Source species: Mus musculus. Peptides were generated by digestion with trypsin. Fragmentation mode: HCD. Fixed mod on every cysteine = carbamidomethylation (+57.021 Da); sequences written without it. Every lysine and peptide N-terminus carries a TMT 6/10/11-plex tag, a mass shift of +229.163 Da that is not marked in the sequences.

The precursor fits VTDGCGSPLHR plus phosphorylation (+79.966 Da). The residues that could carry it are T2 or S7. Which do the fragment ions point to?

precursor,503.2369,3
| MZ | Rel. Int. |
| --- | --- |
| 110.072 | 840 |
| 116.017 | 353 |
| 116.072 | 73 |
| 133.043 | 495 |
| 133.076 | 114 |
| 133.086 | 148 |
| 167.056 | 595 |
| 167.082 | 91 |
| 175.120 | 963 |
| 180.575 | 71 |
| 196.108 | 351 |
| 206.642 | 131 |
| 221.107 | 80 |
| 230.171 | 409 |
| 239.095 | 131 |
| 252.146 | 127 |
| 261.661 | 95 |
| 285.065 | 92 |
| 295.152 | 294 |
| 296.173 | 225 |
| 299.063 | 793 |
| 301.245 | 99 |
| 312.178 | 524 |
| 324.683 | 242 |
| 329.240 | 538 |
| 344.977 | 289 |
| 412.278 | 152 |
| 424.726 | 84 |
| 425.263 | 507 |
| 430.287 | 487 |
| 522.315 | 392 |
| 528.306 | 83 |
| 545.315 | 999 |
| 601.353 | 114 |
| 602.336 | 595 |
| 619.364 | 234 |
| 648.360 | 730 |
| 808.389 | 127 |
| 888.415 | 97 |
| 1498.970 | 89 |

The fragment evidence, b2 at 430.287, b3 at 545.315 and b4 at 602.336, agrees with S7 but not with T2. Localized to S7: VTDGCGS[+79.9663]PLHR.

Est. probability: 99%
Assigned peaks: 175.120 y1; 312.178 y2; 425.263 y3; 522.315 y4; 261.661 y4^2+; 329.240 b1; 430.287 b2; 545.315 b3; 602.336 b4; 295.152 y2-17; 296.173 y5-98^2+; 648.360 y6-98; 324.683 y6-98^2+; 808.389 y7-98; 412.278 b2-18; 888.415 b7-98; 301.245 a1; 110.072 Imm-H; 133.043 Imm-C(cam); 230.171 cleaved tag